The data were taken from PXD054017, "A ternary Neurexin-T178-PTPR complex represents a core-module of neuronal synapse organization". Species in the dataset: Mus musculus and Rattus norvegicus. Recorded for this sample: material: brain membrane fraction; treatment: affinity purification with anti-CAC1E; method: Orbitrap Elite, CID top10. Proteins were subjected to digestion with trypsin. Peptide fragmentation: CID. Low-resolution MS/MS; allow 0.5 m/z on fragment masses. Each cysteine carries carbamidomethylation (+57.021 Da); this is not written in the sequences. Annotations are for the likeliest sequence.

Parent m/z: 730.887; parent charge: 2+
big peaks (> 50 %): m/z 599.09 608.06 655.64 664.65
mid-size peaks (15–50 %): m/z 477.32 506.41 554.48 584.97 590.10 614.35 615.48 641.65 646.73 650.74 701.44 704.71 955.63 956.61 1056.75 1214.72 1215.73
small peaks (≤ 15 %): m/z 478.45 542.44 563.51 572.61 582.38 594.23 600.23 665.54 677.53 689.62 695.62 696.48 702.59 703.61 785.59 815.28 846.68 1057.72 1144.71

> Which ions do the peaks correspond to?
{"506.41": "y5", "846.68": "y9", "615.48": "b7", "785.59": "b9 +IG", "955.63": "b11 +GL", "1056.75": "b12 +T", "572.61": "b13++ +S", "1214.72": "b14 +A", "608.06": "b14++", "664.65": "b15++ +L", "956.61": "b11 iso1", "1057.72": "b12 iso1", "1215.73": "b14 iso1"}

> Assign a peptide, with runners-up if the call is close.
* GGSLKGDIGGLTSALD (confidence 99%)

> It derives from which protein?
Voltage-dependent R-type calcium channel subunit alpha-1E (Cacna1e, Q61290, Mus musculus), residues 854 to 869.

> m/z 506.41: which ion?
The ion y5 gives the peak at m/z 506.41; it corresponds to the last 5 residues (TSALD), charge 1+.